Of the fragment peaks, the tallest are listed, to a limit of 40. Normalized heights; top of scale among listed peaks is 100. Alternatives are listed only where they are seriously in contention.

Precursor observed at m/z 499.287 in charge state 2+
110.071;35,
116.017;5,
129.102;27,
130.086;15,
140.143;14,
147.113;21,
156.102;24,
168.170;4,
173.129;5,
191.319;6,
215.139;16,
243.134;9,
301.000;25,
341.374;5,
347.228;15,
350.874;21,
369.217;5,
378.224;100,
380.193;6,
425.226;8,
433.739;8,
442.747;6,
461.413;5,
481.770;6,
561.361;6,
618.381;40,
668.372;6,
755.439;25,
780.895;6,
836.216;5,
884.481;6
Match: LEHGTIK(+72.02)K, high
PTMs: lactylation on K7
Molecular formula: C44H76N12O14
Explained intensity: 70%
Measured neutral mass: 996.559 Da
Order taken from the database: T5-I6
Interpreted peaks:
m/z 110.071: imm H
m/z 129.102: y1-18
m/z 130.086: y1-17
m/z 147.113: y1
m/z 215.139: a2
m/z 243.134: b2
m/z 347.228: y2
m/z 369.217: y6-18(2+)
m/z 378.224: y6(2+)
m/z 380.193: b3
m/z 433.739: y7-18(2+)
m/z 442.747: y7(2+)
m/z 561.361: y4
m/z 618.381: y5
m/z 755.439: y6
m/z 884.481: y7

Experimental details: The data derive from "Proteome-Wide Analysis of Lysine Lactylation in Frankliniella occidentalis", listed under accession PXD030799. In terms of species, the sample is from Frankliniella sp. BIOUG14947-G11. Whole thrips ground in liquid nitrogen, urea lysis, TCA precipitation, trypsin digestion, anti-L-lactyllysine antibody immunoaffinity enrichment; nanoLC reversed-phase C18, 60 min gradient, Orbitrap data-dependent MS/MS (HCD). Recorded for this sample: material: whole insect; extract: anti-lactyllysine immunoaffinity enrichment. Proteolysis: trypsin. Spectra were recorded on Q Exactive HF using HCD fragmentation.